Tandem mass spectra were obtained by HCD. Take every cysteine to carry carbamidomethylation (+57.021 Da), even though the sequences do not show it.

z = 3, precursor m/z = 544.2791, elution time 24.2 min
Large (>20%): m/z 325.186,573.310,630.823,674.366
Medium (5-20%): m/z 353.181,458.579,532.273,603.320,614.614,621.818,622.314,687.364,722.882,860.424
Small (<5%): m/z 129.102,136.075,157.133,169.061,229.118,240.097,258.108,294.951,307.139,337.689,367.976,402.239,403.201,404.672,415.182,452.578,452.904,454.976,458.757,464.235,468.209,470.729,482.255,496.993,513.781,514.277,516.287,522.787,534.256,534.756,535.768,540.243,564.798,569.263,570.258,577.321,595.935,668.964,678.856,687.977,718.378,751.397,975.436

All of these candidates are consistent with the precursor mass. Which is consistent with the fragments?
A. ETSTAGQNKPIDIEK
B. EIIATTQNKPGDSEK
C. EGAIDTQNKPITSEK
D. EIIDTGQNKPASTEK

Choose C, EGAIDTQNKPITSEK.

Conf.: 0.99
Assigned peaks:
m/z 129.102: y1-H2O
m/z 169.061: b2-H2O
m/z 229.118: int ID
m/z 240.097: b3-H2O
m/z 258.108: b3
m/z 337.689: y6^2
m/z 353.181: b4-H2O
m/z 458.579: y12^3
m/z 458.757: y8^2
m/z 464.235: y4
m/z 468.209: b5-H2O
m/z 482.255: y13^3
m/z 513.781: y9-H2O^2
m/z 514.277: y9-NH3^2
m/z 522.787: y9^2
m/z 564.798: y10-NH3^2
m/z 573.310: y10^2
m/z 577.321: y5
m/z 621.818: y11-H2O^2
m/z 622.314: y11-NH3^2
m/z 630.823: y11^2
m/z 674.366: y6
m/z 678.856: y12-NH3^2
m/z 687.364: y12^2
m/z 722.882: y13^2
m/z 751.397: y14^2